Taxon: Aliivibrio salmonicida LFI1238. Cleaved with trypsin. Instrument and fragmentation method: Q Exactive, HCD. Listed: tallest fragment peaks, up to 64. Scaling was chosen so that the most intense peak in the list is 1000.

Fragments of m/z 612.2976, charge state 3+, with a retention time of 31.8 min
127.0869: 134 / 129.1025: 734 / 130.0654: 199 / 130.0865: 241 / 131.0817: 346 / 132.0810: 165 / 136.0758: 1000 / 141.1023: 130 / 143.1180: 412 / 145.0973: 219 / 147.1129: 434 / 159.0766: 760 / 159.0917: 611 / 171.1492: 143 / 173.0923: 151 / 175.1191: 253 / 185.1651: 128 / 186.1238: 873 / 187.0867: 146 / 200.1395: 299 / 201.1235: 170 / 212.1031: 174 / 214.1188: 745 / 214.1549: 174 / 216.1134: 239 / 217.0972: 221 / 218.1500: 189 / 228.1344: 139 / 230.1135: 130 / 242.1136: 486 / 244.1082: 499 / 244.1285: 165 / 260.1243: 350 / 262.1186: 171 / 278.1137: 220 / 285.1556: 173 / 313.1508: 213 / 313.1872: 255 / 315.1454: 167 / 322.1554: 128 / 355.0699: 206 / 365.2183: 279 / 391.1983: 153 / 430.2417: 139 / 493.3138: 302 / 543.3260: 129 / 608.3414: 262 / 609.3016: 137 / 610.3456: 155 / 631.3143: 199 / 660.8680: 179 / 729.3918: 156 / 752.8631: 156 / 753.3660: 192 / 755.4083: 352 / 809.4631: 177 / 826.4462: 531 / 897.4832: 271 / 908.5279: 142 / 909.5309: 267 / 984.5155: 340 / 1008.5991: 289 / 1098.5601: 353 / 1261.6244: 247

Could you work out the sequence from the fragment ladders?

Precursor (3+) at m/z 612.2976: neutral mass 1833.871 Da.

y-ion ladder, read starting at the C-terminus, from H2O plus a proton (19.018):
y1 147.1129: +128.0951 = K
y2 218.1500: +71.0371 = A
y3 365.2183: +147.0683 = F
y4 493.3138: +128.0955 = K
y5 608.3414: +115.0276 = D
y6 755.4083: +147.0669 = F
y7 826.4462: +71.0379 = A
y8 897.4832: +71.0370 = A
y9 984.5155: +87.0323 = S
y10 1098.5601: +114.0446 = N
y11 1261.6244: +163.0643 = Y
Subtracting the last y ion from MH+: 573.25 = an unread stretch

From the N-terminus, the b series, with one proton (1.007) as its origin:
b2 159.0766: +158.0693 = a gap (could be A + S, or G + T, in either order)
b3 260.1243: +101.0477 = T

Across the two ladders, b 260.1243 to the complement of y 1261.6244: 314.14 = a gap (could be Q + W, in either order)

Partial sequence: <gap 158.0693>T<gap 314.14>YNSAAFDKFAK.

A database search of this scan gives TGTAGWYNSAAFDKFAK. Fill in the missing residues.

TG accounts for the 158.0693 gap (calc. 158.069).
AGW accounts for the 314.14 gap (calc. 314.138).
Total: 1833.869 Da calculated, 1833.871 Da from the precursor.

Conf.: 99%
Fragment assignments:
y1-H2O: 129.1025
y1-NH3: 130.0865
a2: 131.0817
immonium Y: 136.0758
int TA-CO: 145.0973
y1: 147.1129
b2: 159.0766
immonium W: 159.0917
int TA: 173.0923
y2-H2O: 200.1395
y2-NH3: 201.1235
int GTA-H2O: 212.1031
int GW-CO: 216.1134
y2: 218.1500
int GTA: 230.1135
b3-H2O: 242.1136
int GW: 244.1082
int DK: 244.1285
b3: 260.1243
int YN: 278.1137
b4-H2O: 313.1508
int AGW: 315.1454
y3: 365.2183
int FDK: 391.1983
y4: 493.3138
y5: 608.3414
y11++: 631.3143
y13++: 752.8631
y13++ isotope: 753.3660
y6: 755.4083
y7: 826.4462
y8: 897.4832
y9: 984.5155
y10: 1098.5601
y11: 1261.6244